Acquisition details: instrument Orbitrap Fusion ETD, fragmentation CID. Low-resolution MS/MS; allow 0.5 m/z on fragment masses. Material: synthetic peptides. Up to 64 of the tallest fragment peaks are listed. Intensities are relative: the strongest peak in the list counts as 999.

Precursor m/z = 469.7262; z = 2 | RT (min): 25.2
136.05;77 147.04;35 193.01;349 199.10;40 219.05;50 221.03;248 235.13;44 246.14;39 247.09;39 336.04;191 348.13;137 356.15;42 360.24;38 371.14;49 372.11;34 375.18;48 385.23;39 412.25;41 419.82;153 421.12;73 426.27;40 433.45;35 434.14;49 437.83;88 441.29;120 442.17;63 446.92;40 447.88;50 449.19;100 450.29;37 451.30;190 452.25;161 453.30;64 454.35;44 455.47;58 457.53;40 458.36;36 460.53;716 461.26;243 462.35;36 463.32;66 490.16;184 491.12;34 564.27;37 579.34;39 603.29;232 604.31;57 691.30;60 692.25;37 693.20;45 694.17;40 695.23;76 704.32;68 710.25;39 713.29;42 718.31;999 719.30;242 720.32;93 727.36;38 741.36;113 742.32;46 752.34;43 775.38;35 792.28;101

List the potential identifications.
GYDIDEVK
Match confidence: 0.99

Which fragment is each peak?
* 136.05 = Y immonium
* 147.04 = y(1)
* 193.01 = a(2)
* 221.03 = b(2)
* 246.14 = y(2)
* 336.04 = b(3)
* 375.18 = y(3)
* 421.12 = a(4)
* 441.29 = y(7)²⁺
* 449.19 = b(4)
* 450.29 = b(4)+i
* 460.53 = precursor-H2O²⁺
* 490.16 = y(4)
* 491.12 = y(4)+i
* 564.27 = b(5)
* 603.29 = y(5)
* 604.31 = y(5)+i
* 693.20 = b(6)
* 718.31 = y(6)
* 719.30 = y(6)+i
* 792.28 = b(7)